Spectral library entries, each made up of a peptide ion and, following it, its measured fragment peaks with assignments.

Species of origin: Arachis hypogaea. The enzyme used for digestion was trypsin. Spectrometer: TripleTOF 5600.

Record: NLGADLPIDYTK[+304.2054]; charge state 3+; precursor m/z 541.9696
110.069 / 20
129.062 / 10
136.074 / 100 [imm. Y]
141.100 / 14
143.099 / 11
147.106 / 10
155.116 / 20
183.110 / 21
183.147 / 32 [int(LP-CO)]
200.137 / 78 [a2]
201.181 / 44
203.181 / 22
205.190 / 19
211.107 / 18 [b2-NH3]
211.143 / 12 [int(LP)]
219.192 / 28
221.193 / 12
223.199 / 12
228.132 / 48 [b2]
244.092 / 26 [int(GAD)]
251.103 / 23
285.158 / 13 [b3]
305.209 / 17 [cleaved tag]
326.173 / 46
357.177 / 18 [int(LGAD)]
362.230 / 10
367.165 / 13
451.318 / 86 [y1]
452.312 / 10
454.190 / 10 [b5-NH3]
471.217 / 16 [b5]
552.363 / 50 [y2]
567.264 / 13 [b6-NH3]
567.289 / 16
584.298 / 16 [b6]
584.318 / 13
715.414 / 10
715.438 / 21 [y3]
830.446 / 18 [y4]
830.480 / 12
Reliability: very strong